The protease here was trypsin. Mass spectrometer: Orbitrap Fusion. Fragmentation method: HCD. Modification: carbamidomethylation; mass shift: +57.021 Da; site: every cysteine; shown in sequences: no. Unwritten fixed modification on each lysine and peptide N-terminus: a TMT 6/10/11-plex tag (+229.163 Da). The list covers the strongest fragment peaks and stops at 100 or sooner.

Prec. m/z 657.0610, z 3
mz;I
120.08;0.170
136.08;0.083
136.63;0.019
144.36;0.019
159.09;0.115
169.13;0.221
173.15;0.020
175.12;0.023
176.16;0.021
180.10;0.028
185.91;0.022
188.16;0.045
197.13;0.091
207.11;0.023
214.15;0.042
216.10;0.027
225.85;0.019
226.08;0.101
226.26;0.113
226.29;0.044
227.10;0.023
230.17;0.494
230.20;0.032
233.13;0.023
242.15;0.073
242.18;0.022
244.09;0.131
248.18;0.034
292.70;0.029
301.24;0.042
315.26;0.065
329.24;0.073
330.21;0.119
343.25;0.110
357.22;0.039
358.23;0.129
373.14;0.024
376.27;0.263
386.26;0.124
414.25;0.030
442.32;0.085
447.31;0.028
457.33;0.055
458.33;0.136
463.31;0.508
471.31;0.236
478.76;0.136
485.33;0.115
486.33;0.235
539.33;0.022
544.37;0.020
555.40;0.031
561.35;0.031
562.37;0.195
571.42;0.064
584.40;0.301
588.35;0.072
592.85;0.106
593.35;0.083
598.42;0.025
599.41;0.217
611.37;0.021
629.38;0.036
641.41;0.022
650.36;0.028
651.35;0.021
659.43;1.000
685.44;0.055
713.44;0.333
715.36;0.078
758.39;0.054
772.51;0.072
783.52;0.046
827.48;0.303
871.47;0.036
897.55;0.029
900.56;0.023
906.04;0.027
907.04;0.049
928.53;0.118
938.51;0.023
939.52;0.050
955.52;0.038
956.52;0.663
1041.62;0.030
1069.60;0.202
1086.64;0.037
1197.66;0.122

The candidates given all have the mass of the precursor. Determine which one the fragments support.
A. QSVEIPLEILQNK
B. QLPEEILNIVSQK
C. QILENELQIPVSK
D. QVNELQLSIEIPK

Select C (QILENELQIPVSK). Tally of matched b and y ions: 3 for A, 4 for B, 15 for C and 2 for D.

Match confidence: 99%
Labelled peaks: 376.27 is y1 | 463.31 is y2 | 562.37 is y3 | 659.43 is y4 | 330.21 is y4^2 | 772.51 is y5 | 900.56 is y6 | 358.23 is b1 | 471.31 is b2 | 584.40 is b3 | 713.44 is b4 | 827.48 is b5 | 956.52 is b6 | 1069.60 is b7 | 1197.66 is b8 | 641.41 is y4-18 | 938.51 is b6-18 | 685.44 is a4 | 928.53 is a6 | 169.13 is internal-PV-28 | 197.13 is internal-PV | 214.15 is internal-LQ-28 | 216.10 is internal-EN-28 | 226.08 is internal-EN-18 | 242.15 is internal-LQ | 244.09 is internal-EN | 230.17 is intact tag